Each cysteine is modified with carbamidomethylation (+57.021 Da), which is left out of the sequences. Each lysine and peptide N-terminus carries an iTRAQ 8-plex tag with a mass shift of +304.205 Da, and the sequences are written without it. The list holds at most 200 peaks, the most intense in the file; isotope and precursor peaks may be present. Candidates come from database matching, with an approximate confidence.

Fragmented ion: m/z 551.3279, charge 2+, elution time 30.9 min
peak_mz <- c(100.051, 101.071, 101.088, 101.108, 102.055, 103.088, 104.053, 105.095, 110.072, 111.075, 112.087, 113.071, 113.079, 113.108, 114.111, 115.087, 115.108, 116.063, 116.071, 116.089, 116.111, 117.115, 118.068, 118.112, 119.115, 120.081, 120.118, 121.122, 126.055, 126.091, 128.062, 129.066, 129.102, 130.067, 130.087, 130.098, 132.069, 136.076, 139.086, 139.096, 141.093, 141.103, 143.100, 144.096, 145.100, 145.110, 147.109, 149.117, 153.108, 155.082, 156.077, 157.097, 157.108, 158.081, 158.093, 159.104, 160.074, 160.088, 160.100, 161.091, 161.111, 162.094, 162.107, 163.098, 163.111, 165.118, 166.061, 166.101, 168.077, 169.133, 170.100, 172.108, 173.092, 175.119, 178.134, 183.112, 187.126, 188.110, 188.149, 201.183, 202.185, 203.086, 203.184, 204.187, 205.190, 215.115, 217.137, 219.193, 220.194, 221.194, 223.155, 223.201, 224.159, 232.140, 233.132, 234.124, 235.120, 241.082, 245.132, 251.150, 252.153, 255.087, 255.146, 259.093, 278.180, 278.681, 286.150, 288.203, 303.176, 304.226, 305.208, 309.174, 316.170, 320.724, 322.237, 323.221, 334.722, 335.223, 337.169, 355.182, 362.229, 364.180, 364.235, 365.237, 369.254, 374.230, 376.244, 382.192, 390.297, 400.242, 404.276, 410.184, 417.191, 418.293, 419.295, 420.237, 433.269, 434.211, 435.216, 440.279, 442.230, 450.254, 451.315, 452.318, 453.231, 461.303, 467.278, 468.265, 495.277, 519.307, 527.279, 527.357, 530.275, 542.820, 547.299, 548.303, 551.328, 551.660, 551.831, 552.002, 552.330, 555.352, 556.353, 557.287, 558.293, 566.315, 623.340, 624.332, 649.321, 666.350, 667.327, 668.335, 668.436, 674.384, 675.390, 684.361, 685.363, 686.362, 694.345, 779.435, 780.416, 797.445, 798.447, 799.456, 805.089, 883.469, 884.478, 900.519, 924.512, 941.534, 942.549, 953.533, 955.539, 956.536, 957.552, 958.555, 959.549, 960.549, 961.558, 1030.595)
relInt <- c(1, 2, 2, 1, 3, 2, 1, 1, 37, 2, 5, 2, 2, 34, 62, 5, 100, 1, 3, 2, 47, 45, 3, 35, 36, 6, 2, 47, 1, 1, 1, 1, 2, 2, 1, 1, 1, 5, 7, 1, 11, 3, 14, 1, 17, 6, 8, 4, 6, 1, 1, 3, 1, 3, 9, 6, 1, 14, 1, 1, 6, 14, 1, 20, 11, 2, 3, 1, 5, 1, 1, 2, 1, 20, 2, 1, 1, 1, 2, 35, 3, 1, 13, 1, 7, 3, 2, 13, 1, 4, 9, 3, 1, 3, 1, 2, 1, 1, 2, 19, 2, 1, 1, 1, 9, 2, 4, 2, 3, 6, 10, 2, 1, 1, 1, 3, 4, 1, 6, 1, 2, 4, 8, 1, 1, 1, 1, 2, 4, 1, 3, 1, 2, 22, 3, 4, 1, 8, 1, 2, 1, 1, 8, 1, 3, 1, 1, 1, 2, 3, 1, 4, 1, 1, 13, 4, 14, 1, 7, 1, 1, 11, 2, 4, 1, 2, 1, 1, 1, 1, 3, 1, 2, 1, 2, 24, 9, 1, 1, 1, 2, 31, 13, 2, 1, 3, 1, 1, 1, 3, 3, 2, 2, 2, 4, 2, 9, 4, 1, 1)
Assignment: LHIMAGR
ID confidence: almost certain
Theoretical neutral mass: 1100.6431 Da; Error: -1.7 ppm; Measured neutral mass: 1100.641 Da; Stretches of unproven order: none
Identified fragments: 104.053 [immonium M] | 110.072 [immonium H] | 111.075 [immonium H iso1] | 112.087 [immonium R-17] | 113.108 [tag reporter] | 114.111 [tag reporter] | 115.108 [tag reporter] | 116.111 [tag reporter] | 117.115 [tag reporter] | 118.112 [tag reporter] | 119.115 [tag reporter] | 120.118 [tag reporter] | 121.122 [tag reporter] | 157.108 [y1-18] | 158.093 [y1-17] | 175.119 [y1] | 215.115 [y2-17] | 232.140 [y2] | 286.150 [y3-17] | 303.176 [y3] | 305.208 [whole tag] | 316.170 [int. IMA] | 390.297 [a1] | 400.242 [b4^2+] | 417.191 [y4-17] | 418.293 [b1] | 419.295 [b1 iso1] | 434.211 [y4] | 435.216 [y4 iso1] | 527.357 [a2] | 530.275 [y5-17] | 542.820 [p-17^2+] | 547.299 [y5] | 548.303 [y5 iso1] | 551.328 [p^2+] | 551.831 [p^2+ iso1] | 552.330 [p^2+ iso2] | 555.352 [b2] | 556.353 [b2 iso1] | 667.327 [y6-17] | 668.335 [y6-17 iso1] | 668.436 [b3] | 684.361 [y6] | 685.363 [y6 iso1] | 686.362 [y6 iso2]

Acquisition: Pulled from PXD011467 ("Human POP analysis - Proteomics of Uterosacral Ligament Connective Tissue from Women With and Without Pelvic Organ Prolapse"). The sample is from Homo sapiens. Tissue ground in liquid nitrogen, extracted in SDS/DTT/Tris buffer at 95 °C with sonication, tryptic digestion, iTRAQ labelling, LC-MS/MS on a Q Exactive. Recorded for this sample: material: uterosacral ligament connective tissue. The proteins had been digested by trypsin. Spectra were acquired on Q Exactive.